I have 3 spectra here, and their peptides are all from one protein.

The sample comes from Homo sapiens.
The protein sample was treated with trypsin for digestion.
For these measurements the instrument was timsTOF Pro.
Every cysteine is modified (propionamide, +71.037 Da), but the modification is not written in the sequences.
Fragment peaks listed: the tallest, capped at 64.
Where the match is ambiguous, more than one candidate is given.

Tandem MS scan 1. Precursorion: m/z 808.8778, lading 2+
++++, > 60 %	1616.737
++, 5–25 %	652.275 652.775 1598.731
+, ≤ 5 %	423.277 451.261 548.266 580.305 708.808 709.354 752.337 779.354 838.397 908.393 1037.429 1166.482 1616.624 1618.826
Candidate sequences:
1. LSLHEEEGSSGSEQK: 0.99
Peak assignments:
451.261: b4+
548.266: y5+
580.305: b5+
652.275: y12++
652.775: y12++ iso1
708.808: y13++
709.354: b6+
752.337: y14++
779.354: y8+
838.397: b7+
908.393: y9+
1037.429: y10+
1166.482: y11+
1616.737: parent+

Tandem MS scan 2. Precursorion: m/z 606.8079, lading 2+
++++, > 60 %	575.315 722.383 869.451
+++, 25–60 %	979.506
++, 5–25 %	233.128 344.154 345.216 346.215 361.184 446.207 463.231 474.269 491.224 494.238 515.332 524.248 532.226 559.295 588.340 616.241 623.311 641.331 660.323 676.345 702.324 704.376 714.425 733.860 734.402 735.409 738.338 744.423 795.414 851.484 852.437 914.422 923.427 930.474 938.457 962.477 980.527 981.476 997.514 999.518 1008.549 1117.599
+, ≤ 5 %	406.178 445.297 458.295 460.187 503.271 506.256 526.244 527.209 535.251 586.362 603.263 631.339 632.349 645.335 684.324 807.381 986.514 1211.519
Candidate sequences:
1. SGAQFFTLEGR: 0.99
Peak assignments:
344.154: b4+
361.184: y3+
463.231: a5+
474.269: y4+
491.224: b5+
494.238: AQFF internal
524.248: QFFT internal
575.315: y5+
704.376: y6-H2O+
722.383: y6+
852.437: b8+
869.451: y7+
979.506: y8-H2O+
981.476: b9+
997.514: y8+

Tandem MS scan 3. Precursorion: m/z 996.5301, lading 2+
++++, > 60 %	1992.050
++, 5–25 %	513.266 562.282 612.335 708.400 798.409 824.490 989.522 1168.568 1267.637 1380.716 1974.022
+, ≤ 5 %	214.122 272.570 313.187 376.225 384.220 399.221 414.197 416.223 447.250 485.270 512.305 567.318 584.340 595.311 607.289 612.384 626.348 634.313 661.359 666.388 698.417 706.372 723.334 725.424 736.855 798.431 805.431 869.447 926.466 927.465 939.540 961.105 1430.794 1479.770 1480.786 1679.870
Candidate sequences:
1. VNVAEVLVNQGAHVDAQTK: 0.99
Peak assignments:
214.122: b2+
313.187: b3+
376.225: y3+
384.220: b4+
399.221: VAEV internal
414.197: NVAE internal
447.250: y4+
485.270: a5+
513.266: b5+
562.282: y5+
584.340: a6+
595.311: b6-NH3+
612.335: b6+
634.313: y12++
661.359: y6+
708.400: b7-NH3+
725.424: b7+
798.409: y7+
824.490: b8+
869.447: y8+
926.466: y9+
1168.568: y11+
1267.637: y12+
1380.716: y13+
1430.794: b14+
1479.770: y14+
1679.870: y16+
1992.050: parent+

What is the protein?
Ankyrin-3 (ANK3, Q12955).